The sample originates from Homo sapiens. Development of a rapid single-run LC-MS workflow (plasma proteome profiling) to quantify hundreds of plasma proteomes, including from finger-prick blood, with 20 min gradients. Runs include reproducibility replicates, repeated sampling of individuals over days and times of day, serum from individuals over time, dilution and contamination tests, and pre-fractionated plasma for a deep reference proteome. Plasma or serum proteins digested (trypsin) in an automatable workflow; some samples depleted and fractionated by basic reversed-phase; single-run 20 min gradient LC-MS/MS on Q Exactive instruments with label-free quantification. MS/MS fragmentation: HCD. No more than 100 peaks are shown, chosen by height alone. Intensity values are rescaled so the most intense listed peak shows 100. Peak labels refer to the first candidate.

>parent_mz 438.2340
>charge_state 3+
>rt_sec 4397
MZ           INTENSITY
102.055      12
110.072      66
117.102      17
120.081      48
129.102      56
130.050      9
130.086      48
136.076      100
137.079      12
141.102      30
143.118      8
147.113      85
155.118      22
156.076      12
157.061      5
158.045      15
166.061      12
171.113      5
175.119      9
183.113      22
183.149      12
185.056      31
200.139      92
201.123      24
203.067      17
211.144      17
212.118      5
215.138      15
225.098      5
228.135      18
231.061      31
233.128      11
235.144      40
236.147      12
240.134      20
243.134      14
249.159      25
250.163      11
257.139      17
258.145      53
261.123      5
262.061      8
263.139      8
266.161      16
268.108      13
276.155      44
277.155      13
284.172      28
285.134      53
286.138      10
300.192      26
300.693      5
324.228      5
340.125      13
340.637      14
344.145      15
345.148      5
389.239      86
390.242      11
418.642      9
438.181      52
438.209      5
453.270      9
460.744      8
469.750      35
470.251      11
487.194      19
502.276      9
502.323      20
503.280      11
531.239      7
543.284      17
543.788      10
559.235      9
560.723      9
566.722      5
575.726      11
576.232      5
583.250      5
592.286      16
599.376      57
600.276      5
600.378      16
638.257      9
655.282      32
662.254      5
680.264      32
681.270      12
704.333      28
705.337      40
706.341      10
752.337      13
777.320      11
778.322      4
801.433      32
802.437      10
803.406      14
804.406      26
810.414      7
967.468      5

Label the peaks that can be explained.
147.113 y(1) +K; 276.155 y(2) +E; 389.239 y(3) +I; 502.323 y(4) +L; 599.376 y(5) +P; 300.192 y(5) 2+; 801.433 y(7) +SD; 469.750 y(8) 2+ +H; 543.284 y(9) 2+ +F; 228.135 b(2) +NI; 129.102 y(1)-H2O; 130.086 y(1)-NH3; 258.145 y(2)-H2O; 460.744 y(8)-H2O 2+; 200.139 a(2); 324.228 internal-PLI; 340.125 internal-HSD; 453.270 internal-PLIE; 487.194 internal-FHSD; 102.055 imm. E; 110.072 imm. H; 120.081 imm. F; 277.155 y(2) M+1; 300.693 y(5) 2+ M+1; 390.242 y(3) M+1; 470.251 y(8) 2+ M+1; 543.788 y(9) 2+ M+1; 600.378 y(5) M+1; 802.437 y(7) M+1

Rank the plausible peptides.
NIFHSDPLIEK (secure)

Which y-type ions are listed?
y1, y2, y3, y4, y5, y7, y8 and y9.

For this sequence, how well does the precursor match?
From the calculated m/z, 438.2347, an error of -1.6 ppm follows.

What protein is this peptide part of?
Complement C5 (C5, P01031), residues 1032 to 1042.